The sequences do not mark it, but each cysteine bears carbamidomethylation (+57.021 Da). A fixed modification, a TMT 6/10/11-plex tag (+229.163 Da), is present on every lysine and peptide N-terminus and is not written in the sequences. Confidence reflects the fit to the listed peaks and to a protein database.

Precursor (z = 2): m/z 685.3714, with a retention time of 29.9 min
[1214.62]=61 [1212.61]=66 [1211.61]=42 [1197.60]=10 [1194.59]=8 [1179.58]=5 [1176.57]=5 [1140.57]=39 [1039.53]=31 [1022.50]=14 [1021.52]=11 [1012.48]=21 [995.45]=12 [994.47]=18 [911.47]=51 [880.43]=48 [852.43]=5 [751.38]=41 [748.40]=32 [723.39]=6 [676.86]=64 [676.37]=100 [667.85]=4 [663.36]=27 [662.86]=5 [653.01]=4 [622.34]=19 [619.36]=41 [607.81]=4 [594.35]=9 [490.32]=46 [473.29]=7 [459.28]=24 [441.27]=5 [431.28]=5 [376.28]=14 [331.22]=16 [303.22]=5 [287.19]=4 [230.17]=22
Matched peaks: 376.28 [y1]; 490.32 [y2]; 619.36 [y3]; 748.40 [y4]; 911.47 [y5]; 1039.53 [y6]; 331.22 [b1]; 459.28 [b2]; 622.34 [b3]; 751.38 [b4]; 880.43 [b5]; 994.47 [b6]; 473.29 [y2-NH3]; 1021.52 [y6-H2O]; 1022.50 [y6-NH3]; 441.27 [b2-H2O]; 303.22 [a1]; 431.28 [a2]; 594.35 [a3]; 723.39 [a4]; 852.43 [a5]; 676.37 [parent-H2O++]; 676.86 [parent-NH3++]; 230.17 [tag ion]
Putative peptide: TQYEENK (99%)
Formula: C54[13C]8H98N12[15N]2O20
Theoretical neutral mass: 1368.7291 Da
Mass error: -0.6 ppm
Cleavages seen: 6 of 6
Order not shown by the fragments: none

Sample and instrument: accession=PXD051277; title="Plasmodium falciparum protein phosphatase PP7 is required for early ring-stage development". This one is from Plasmodium falciparum 3D7. Enzyme used for proteolysis: trypsin. For these measurements the instrument was Orbitrap Eclipse and fragmentation was done by CID.